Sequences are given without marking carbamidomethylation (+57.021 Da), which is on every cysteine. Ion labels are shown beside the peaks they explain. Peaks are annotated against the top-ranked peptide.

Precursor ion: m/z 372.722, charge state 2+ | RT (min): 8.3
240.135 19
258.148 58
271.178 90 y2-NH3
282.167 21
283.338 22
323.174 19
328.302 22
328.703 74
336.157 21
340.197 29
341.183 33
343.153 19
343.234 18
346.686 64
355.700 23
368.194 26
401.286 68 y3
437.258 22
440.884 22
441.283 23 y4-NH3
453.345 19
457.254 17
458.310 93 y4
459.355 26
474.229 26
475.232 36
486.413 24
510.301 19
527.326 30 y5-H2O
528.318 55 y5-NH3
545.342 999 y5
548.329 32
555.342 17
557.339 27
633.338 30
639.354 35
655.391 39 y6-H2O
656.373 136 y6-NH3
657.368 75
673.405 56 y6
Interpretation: AQSGLIR (0.98)
Matched intensity: 64%
Neutral mass: 743.429 Da
Order not shown by the fragments: L5-R7

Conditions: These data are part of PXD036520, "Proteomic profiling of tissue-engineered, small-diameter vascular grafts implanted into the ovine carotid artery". Source organism: Ovis aries. Digest: trypsin. Instrument for these spectra: timsTOF Pro.